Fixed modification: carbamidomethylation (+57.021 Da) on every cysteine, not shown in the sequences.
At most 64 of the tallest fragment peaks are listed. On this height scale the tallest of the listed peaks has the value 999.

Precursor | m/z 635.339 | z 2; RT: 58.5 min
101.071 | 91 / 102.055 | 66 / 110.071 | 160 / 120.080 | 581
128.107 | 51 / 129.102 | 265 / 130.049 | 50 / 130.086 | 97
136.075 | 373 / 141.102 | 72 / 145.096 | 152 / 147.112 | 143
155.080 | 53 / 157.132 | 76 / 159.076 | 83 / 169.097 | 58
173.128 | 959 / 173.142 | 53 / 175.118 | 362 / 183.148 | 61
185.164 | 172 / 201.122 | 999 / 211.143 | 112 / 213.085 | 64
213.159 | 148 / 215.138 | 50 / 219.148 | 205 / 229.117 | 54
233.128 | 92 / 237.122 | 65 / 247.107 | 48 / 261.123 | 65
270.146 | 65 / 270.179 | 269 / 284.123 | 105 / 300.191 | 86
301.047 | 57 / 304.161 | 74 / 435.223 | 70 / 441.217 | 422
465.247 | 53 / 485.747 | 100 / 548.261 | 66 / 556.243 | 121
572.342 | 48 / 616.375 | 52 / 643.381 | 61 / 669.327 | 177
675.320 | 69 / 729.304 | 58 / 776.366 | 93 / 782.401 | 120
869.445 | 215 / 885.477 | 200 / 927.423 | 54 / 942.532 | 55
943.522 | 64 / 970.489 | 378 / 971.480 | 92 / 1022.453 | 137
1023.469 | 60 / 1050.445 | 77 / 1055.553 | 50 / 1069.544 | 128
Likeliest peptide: SLVTSLLDHER - confident
PTMs: none
Chemical formula: C54H92N16O19
Monoisotopic mass: 1268.6725 Da
Cleavages seen: 9 of 10
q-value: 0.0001
Source protein: Large ribosomal subunit protein bL17 (rplQ, A0A0K2GAN0)
Taxon: Nitrospira moscoviensis
Neutral mass: 1268.663 Da
Fragment annotation: y1 +R = 175.118 | y2 +E = 304.161 | y3 +H = 441.217 | y4 +D = 556.243 | y5 +L = 669.327 | y6 +L = 782.401 | y7 +S = 869.445 | y7²⁺ = 435.223 | y8 +T = 970.489 | y8²⁺ = 485.747 | y9 +V = 1069.544 | b2 +SL = 201.122 | b3 +V = 300.191 | a2 = 173.128 | internal LV-CO = 185.164 | internal LV = 213.159 | internal LD = 229.117 | imm E = 102.055 | imm H = 110.071

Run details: The origin of the sample is Nitrospira moscoviensis. The sample: run type: fraction series; strain: M-1; genome: NZ_CP011801.1; material: cells; medium: NOB mineral salts medium with nitrite; setting: membrane bioreactor, steady state; extract: soluble protein fraction, high pH reversed-phase fractionated; fraction: high pH fraction 4. Proteolysis: trypsin. MS used: Q Exactive.